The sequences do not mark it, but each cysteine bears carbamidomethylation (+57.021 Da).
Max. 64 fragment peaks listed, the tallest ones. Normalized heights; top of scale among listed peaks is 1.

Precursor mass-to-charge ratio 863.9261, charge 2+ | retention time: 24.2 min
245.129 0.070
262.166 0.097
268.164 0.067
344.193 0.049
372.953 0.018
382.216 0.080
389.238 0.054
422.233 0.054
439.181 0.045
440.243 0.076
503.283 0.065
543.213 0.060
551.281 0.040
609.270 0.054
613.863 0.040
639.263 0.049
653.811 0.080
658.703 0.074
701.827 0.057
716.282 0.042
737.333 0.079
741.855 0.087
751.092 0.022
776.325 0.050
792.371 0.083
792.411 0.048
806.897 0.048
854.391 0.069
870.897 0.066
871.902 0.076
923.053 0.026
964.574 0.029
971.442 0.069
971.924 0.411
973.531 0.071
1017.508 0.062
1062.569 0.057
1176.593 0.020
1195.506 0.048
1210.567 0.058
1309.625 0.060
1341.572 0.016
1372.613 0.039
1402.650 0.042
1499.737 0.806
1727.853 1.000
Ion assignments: {"503.283": "y4", "1176.593": "y10", "1402.650": "y12", "701.827": "y12²⁺", "1499.737": "y13", "806.897": "y14²⁺", "422.233": "b5", "551.281": "b6", "737.333": "b8", "741.855": "y13-NH3²⁺", "268.164": "internal GLP"}
Matches:
1. GGLPPEDAEKTEDQLK (90%)
Chemical formula: C73H119N19O29; Monoisotopic mass: 1725.8421 Da; Share of listed intensity explained: 30%; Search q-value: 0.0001; Species: Caulobacter vibrioides; Precursor neutral mass: 1725.838 Da

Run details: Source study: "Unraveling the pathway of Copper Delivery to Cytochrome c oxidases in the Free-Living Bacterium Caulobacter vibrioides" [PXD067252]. Material from Caulobacter vibrioides NA1000 was analysed. The sample: strain: NA1000; material: whole cells. The digesting enzyme was trypsin. Data were collected on timsTOF Pro.